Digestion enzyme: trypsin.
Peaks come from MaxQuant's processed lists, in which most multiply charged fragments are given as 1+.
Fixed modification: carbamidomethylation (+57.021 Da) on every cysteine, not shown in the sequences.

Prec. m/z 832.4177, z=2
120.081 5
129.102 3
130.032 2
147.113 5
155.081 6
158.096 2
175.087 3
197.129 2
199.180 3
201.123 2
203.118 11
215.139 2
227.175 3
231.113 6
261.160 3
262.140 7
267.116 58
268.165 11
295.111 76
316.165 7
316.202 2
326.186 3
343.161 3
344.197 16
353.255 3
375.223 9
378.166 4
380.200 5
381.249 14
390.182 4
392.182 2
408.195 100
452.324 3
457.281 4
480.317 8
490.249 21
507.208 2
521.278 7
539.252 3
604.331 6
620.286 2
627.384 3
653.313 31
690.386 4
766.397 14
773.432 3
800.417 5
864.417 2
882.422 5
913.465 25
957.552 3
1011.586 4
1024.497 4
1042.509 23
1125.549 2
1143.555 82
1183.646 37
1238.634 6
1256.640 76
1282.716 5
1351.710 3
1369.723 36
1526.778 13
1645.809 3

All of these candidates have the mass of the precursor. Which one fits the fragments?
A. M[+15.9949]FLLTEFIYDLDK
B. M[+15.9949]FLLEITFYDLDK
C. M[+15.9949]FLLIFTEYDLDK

Answer: A

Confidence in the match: 0.99
Annotation: 147.113 is y1+ | 262.140 is y2+ | 375.223 is y3+ | 490.249 is y4+ | 653.313 is y5+ | 766.397 is y6+ | 913.465 is y7+ | 1042.509 is y8+ | 1143.555 is y9+ | 1256.640 is y10+ | 1369.723 is y11+ | 295.111 is b2+ | 408.195 is b3+ | 521.278 is b4+ | 129.102 is y1-H2O+ | 1024.497 is y8-H2O+ | 1125.549 is y9-H2O+ | 1238.634 is y10-H2O+ | 1351.710 is y11-H2O+ | 231.113 is b2-CH4SO+ | 344.197 is b3-CH4SO+ | 390.182 is b3-H2O+ | 457.281 is b4-CH4SO+ | 267.116 is a2+ | 380.200 is a3+ | 800.417 is p-CH4SO++ | 197.129 is int LT-H2O | 199.180 is int LL-CO | 215.139 is int LT | 227.175 is int LL | 261.160 is int FL | 378.166 is int TEF | 392.182 is int IYD | 507.208 is int YDLD | 539.252 is int FIYD | 120.081 is Imm-F